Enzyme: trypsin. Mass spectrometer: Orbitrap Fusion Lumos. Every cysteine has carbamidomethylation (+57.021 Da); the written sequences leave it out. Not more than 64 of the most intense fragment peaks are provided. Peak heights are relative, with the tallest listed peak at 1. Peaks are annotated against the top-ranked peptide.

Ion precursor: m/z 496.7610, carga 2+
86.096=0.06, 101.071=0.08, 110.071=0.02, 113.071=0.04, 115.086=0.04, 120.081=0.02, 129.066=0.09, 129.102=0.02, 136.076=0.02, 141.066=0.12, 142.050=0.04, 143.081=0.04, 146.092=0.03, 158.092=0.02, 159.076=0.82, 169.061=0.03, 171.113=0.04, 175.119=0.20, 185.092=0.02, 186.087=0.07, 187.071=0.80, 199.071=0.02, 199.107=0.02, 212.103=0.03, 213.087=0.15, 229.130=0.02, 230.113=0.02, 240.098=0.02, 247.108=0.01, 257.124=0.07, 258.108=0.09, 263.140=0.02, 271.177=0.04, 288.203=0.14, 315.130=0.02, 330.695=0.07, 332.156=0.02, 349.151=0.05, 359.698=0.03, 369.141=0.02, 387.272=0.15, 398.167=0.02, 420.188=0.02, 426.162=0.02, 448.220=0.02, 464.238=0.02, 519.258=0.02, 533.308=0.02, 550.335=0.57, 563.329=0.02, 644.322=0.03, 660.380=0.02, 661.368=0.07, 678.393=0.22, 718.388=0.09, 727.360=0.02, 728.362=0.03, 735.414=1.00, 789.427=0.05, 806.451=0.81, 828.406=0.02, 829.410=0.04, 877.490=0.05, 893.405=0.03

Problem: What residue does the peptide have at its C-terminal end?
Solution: Arginine (R)

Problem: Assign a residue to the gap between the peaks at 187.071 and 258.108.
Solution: The spacing comes out at 71.037. That corresponds to alanine (A), residue mass 71.037.

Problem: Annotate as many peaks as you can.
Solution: 86.10 immonium L/I, 101.07 immonium Q, 115.09 AA-CO internal, 129.07 AG internal, 136.08 immonium Y, 143.08 AA internal, 158.09 y1-NH3, 159.08 a2, 169.06 b2-H2O, 175.12 y1, 186.09 GQ internal, 187.07 b2, 230.11 a3, 240.10 b3-H2O, 257.12 AGQ internal, 258.11 b3, 263.14 YV internal, 271.18 y2-NH3, 288.20 y2, 315.13 b4, 349.15 GQY internal, 359.70 y6-NH3²⁺, 387.27 y3, 420.19 AGQY internal, 426.16 b5-NH3, 448.22 GQYV internal, 533.31 y4-NH3, 550.34 y4, 661.37 y5-NH3, 678.39 y5, 718.39 y6-NH3, 735.41 y6, 789.43 y7-NH3, 806.45 y7, 877.49 y8

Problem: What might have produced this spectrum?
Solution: DAAGQYVLR
Confidence: 0.99
Next best: -